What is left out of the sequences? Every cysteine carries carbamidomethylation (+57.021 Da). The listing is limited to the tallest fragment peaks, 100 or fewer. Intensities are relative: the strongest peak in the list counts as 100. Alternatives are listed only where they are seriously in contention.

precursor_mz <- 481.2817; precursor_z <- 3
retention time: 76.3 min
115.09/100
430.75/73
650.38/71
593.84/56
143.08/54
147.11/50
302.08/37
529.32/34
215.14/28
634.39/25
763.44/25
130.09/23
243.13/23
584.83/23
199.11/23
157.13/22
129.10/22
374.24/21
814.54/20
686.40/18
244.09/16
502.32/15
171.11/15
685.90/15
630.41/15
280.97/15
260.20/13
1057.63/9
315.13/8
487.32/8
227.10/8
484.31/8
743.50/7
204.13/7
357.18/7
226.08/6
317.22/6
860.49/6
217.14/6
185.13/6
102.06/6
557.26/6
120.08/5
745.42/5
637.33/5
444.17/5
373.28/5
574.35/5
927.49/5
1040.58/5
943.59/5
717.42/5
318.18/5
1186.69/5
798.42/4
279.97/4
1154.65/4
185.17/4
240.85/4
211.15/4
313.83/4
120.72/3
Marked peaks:
147.11 → y1
260.20 → y2
373.28 → y3
502.32 → y4
630.41 → y5
743.50 → y6
814.54 → y7
943.59 → y8
1057.63 → y9
529.32 → y9^2
593.84 → y10^2
650.38 → y11^2
685.90 → y12^2
143.08 → b2
129.10 → y1-H2O
130.09 → y1-NH3
484.31 → y4-H2O
584.83 → y10-H2O^2
115.09 → a2
157.13 → int AL-CO
185.13 → int AL
215.14 → int LE-CO
226.08 → int EN-H2O
243.13 → int LE
244.09 → int EN
315.13 → int NEA
357.18 → int LEN
444.17 → int ENEA
102.06 → Imm-E
686.40 → y12^2 M+1
Proposed sequence: AALENEAIKEIIK
Confidence in the match: almost certain
Modifications: none
Precursor error: +3.1 ppm
Observed mass: 1440.823 Da
Order taken from the database: none

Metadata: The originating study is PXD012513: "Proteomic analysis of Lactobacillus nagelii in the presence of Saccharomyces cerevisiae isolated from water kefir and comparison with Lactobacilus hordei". The sample: organism: Liquorilactobacillus hordei; strain: TMW 1.1822; material: whole culture cells; treatment: none (single culture); time: 10 hour; medium: water kefir medium. The protease here was trypsin. The measurements used Q Exactive HF as the mass spectrometer and HCD for fragmentation.